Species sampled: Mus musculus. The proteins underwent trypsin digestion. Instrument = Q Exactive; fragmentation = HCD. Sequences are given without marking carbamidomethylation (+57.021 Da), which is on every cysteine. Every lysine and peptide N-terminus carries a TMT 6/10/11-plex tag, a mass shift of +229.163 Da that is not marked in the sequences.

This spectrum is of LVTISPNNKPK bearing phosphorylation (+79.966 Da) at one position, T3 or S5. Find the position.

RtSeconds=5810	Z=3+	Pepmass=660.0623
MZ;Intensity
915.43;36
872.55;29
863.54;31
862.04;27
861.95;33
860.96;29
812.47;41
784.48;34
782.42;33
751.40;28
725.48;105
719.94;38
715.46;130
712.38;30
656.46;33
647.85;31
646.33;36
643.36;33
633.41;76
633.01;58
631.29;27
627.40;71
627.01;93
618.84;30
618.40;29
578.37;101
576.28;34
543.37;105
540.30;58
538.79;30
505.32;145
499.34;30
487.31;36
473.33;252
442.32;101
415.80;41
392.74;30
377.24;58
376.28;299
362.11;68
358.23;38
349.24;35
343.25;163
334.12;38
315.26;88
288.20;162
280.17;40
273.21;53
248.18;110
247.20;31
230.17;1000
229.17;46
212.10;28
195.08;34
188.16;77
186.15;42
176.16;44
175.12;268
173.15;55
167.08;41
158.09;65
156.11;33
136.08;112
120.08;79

LVTIS(+79.97)PNNKPK, modified at S5. The fragment evidence, b3 at 543.37 and b4 at 656.46, agrees with S5 but not with T3.

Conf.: high
Peak labels: 376.28 (y1) | 473.33 (y2) | 415.80 (y3^2+) | 578.37 (y6^2+) | 343.25 (b1) | 442.32 (b2) | 543.37 (b3) | 656.46 (b4) | 719.94 (y9-H3PO4^2+) | 725.48 (b5-H3PO4) | 315.26 (a1) | 627.40 (parent-H3PO4^3+) | 230.17 (cleaved tag)